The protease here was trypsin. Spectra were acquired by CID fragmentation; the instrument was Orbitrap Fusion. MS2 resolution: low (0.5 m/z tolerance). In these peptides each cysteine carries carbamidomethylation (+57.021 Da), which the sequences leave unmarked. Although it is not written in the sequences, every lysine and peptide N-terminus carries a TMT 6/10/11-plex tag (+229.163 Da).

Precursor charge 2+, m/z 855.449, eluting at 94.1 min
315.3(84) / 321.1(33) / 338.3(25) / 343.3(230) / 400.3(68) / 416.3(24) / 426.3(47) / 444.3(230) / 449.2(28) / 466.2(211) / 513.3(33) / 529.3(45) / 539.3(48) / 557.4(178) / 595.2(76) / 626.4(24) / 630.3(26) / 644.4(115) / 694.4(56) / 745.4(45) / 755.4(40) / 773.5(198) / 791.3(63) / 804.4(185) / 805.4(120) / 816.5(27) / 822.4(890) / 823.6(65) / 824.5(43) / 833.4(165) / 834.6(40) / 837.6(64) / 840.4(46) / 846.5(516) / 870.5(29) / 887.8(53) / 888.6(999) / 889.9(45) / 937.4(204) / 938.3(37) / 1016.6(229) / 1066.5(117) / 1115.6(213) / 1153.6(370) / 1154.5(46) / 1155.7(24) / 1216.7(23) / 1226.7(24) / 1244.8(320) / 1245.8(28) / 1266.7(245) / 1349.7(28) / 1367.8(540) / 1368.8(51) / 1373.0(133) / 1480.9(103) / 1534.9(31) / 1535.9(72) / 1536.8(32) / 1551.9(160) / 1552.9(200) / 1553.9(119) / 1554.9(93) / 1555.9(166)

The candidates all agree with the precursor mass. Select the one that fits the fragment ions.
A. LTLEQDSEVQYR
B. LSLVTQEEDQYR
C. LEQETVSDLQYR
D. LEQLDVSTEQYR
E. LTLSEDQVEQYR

E fits best. Ion types: b and y; matched: 13 for A, 7 for B, 9 for C, 9 for D and 21 for E.

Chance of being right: 0.99
Assignments: 338.3: y2, 466.2: y3, 595.2: y4, 694.4: y5, 822.4: y6, 937.4: y7, 1066.5: y8, 1153.6: y9, 1266.7: y10, 1367.8: y11, 343.3: b1, 444.3: b2, 557.4: b3, 644.4: b4, 773.5: b5, 888.6: b6, 1016.6: b7, 1115.6: b8, 1244.8: b9, 1535.9: b11, 321.1: y2-NH3, 449.2: y3-NH3, 804.4: y6-H2O, 1349.7: y11-H2O, 426.3: b2-H2O, 539.3: b3-H2O, 626.4: b4-H2O, 755.4: b5-H2O, 870.5: b6-H2O, 1226.7: b9-H2O, 315.3: a1, 416.3: a2, 529.3: a3, 745.4: a5, 1216.7: a9, 846.5: precursor-H2O^2+, 823.6: y6 iso1, 938.3: y7 iso1, 1154.5: y9 iso1, 1245.8: b9 iso1, 1368.8: y11 iso1, 1536.8: b11 iso1